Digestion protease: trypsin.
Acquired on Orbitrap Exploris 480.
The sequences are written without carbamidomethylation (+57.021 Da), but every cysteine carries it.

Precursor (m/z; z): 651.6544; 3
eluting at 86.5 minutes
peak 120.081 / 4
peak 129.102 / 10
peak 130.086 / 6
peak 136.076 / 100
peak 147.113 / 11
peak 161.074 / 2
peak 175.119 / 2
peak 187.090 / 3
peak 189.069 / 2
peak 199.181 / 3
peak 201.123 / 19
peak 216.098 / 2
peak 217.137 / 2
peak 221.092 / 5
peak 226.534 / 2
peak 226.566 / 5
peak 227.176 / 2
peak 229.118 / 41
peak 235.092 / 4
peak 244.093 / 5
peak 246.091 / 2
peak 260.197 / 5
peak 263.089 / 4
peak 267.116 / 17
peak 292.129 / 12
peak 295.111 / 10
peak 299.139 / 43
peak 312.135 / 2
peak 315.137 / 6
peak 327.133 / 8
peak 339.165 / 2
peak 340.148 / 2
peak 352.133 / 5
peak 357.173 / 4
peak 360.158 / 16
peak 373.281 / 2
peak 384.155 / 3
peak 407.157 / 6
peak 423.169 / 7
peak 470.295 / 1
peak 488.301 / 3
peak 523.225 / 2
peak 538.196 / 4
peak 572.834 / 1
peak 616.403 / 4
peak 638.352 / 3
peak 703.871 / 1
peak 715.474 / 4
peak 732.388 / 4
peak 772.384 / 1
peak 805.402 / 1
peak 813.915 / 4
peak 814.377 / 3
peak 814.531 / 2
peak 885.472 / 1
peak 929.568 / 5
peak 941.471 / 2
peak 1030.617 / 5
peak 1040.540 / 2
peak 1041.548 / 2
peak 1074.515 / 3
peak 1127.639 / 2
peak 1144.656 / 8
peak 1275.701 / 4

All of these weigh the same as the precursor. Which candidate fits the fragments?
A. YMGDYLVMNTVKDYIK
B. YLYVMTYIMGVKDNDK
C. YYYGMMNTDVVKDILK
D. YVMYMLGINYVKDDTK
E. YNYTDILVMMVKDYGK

C - YYYGMMNTDVVKDILK.

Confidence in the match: secure
Peaks accounted for: [(129.102, "y1-H2O"), (130.086, "y1-NH3"), (136.076, "Imm-Y"), (147.113, "y1"), (161.074, "internal GM-CO"), (189.069, "internal GM"), (199.181, "internal IL-CO"), (201.123, "internal DI-CO"), (216.098, "internal NT"), (221.092, "internal YG"), (227.176, "internal IL"), (229.118, "internal DI"), (235.092, "internal MM-CO"), (246.091, "internal MN"), (260.197, "y2"), (263.089, "internal MM"), (299.139, "a2"), (327.133, "b2"), (352.133, "internal YGM"), (373.281, "y3"), (384.155, "internal YYG"), (470.295, "y4-H2O"), (488.301, "y4"), (572.834, "y10²⁺"), (616.403, "y5"), (638.352, "y11²⁺"), (703.871, "y12²⁺"), (715.474, "y6"), (732.388, "y13²⁺"), (805.402, "y14-NH3²⁺"), (813.915, "y14²⁺"), (814.531, "y7"), (929.568, "y8"), (1030.617, "y9"), (1127.639, "y10-NH3"), (1144.656, "y10"), (1275.701, "y11")]